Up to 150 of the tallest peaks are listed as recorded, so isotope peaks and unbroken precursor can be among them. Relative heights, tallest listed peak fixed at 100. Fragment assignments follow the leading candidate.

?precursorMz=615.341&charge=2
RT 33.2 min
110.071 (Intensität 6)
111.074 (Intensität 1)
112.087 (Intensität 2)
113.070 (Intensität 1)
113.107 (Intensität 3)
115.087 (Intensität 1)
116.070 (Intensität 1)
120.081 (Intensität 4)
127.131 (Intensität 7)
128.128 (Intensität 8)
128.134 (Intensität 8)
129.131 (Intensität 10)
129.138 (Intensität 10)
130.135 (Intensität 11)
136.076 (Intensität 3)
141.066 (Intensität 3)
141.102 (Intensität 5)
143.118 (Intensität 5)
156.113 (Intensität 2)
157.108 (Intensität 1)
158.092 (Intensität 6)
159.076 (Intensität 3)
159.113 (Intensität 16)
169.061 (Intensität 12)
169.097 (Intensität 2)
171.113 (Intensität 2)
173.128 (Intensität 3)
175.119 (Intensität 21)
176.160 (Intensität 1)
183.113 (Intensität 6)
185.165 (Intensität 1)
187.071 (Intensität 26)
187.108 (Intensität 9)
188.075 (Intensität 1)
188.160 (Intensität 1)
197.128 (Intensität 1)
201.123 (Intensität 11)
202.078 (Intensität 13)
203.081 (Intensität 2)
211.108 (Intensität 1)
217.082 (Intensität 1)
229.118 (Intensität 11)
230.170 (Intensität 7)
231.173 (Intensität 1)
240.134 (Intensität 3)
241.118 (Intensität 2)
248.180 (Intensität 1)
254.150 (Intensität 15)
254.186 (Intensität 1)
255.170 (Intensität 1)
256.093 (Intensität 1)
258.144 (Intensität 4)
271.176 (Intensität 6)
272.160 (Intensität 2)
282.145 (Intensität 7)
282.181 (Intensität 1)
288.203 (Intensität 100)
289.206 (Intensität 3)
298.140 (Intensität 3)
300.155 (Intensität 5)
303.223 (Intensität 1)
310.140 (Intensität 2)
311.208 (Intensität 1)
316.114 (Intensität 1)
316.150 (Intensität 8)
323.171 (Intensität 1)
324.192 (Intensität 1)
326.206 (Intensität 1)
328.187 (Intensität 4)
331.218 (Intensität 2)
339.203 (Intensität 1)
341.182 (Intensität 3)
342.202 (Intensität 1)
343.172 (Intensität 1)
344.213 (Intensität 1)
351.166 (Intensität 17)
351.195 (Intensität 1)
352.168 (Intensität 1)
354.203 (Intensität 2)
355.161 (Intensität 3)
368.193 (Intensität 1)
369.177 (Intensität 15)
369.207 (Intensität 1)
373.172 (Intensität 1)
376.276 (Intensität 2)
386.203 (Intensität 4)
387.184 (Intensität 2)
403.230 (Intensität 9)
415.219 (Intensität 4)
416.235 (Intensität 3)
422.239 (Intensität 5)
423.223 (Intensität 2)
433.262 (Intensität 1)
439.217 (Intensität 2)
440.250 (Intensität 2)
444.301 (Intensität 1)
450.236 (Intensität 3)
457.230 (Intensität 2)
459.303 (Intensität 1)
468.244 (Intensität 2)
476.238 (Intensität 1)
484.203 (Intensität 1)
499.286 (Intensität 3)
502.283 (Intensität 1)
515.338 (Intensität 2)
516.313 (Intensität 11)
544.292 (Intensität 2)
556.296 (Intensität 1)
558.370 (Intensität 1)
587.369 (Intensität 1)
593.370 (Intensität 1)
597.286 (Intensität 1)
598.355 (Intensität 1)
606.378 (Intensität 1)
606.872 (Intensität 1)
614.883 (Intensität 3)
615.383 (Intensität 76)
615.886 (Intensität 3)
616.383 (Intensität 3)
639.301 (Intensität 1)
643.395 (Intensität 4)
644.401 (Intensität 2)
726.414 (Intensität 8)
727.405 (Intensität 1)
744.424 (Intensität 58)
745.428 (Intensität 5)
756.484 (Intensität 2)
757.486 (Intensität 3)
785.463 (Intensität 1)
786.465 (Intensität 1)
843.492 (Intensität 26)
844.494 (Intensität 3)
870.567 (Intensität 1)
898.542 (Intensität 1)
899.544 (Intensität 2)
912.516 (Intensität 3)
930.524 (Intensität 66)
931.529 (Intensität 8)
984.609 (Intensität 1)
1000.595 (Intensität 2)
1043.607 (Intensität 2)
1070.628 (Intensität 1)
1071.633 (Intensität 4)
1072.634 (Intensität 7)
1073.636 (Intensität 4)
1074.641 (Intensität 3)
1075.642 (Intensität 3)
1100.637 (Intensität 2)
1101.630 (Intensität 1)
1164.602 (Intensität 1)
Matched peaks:
175.119,y1 +R
288.203,y2 +L
403.230,y3 +D
516.313,y4 +I
744.424,y6 +EV
843.492,y7 +V
930.524,y8 +S
1043.607,y9 +I
1100.637,y10 +G
187.071,b2 +EG
300.155,b3 +I
387.184,b4 +S
157.108,y1-H2O
158.092,y1-NH3
271.176,y2-NH3
386.203,y3-NH3
499.286,y4-NH3
598.355,y5-NH3
726.414,y6-H2O
727.405,y6-NH3
912.516,y8-H2O
169.061,b2-H2O
282.145,b3-H2O
369.177,b4-H2O
468.244,b5-H2O
597.286,b6-H2O
159.076,a2
272.160,a3
143.118,internal-GI-CO
159.113,internal-SV-CO
169.097,internal-SV-H2O
171.113,internal-GI
173.128,internal-IS-CO
183.113,internal-IS-H2O
187.108,internal-SV
201.123,internal-IS
211.108,internal-VE-H2O
229.118,internal-VE
240.134,internal-GIS-H2O
258.144,internal-GIS
298.140,internal-SVE-H2O
316.150,internal-SVE
324.192,internal-EVI-H2O
328.187,internal-VEV
342.202,internal-EVI
415.219,internal-SVEV
457.230,internal-EVID
112.087,imm(R-NH3)
127.131,reporter ion
128.128,reporter ion
128.134,reporter ion
129.131,reporter ion
129.138,reporter ion
130.135,reporter ion
188.075,b2 M+1
289.206,y2 M+1
745.428,y6 M+1
844.494,y7 M+1
931.529,y8 M+1
Top hit: EGISVEVIDLR
Certainty: 99%
Also possible: none close
Chemical formula: C53H92N14O19 | Cleavages seen: 9 of 10 | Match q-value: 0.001 | Measured neutral mass: 1228.667 Da | Order not shown by the fragments: E6-V7

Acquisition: The biological source of the sample is Chryseobacterium sp. P567. The sample: strain: WX1; material: cells; time: 24 h; medium: doxycycline degradation medium. Cleaved with trypsin. Run on Orbitrap Exploris 480, fragmented with HCD.